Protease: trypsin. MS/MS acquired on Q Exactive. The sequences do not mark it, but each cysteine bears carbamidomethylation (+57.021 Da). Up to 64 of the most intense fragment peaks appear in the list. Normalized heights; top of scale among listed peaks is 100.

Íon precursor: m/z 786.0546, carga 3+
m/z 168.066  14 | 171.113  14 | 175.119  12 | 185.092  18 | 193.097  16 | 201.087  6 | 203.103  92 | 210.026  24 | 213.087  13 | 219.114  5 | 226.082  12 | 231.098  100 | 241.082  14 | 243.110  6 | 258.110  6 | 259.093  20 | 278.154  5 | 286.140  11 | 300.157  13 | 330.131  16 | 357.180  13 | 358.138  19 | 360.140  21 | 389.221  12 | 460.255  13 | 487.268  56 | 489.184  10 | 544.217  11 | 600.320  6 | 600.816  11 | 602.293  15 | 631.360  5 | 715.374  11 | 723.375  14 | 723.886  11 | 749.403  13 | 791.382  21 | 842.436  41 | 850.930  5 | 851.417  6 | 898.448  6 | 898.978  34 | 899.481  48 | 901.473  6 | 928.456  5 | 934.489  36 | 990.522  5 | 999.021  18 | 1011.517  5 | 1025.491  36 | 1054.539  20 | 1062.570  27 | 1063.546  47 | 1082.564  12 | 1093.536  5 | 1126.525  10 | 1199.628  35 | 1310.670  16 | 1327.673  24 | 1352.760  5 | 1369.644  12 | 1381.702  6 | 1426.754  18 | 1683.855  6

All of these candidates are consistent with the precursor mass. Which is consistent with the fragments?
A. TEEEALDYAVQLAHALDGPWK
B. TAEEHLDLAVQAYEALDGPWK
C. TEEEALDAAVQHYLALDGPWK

C, sequence TEEEALDAAVQHYLALDGPWK. b and y ions matched: 12 for A, 3 for B and 19 for C.

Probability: 99%
Explained peaks:
231.098,b2
203.103,a2
487.268,y4
899.481,y8
1063.546,y19²⁺
842.436,y15²⁺
934.489,y17²⁺
1199.628,y10
898.978,y16²⁺
1062.570,y9
1327.673,y11
360.140,b3
259.093,int. EE
1054.539,y19-H2O²⁺
1426.754,y12
999.021,y18²⁺
1310.670,y11-NH3
330.131,int. EEA
602.293,y5
171.113,int. AV
241.082,int. EE-H2O
213.087,b2-H2O
300.157,int. ALD
357.180,int. DAAV
749.403,y13²⁺
286.140,int. LDG
715.374,y6
489.184,b4
1683.855,y15
258.110,int. DAA
600.320,y10²⁺
201.087,int. EA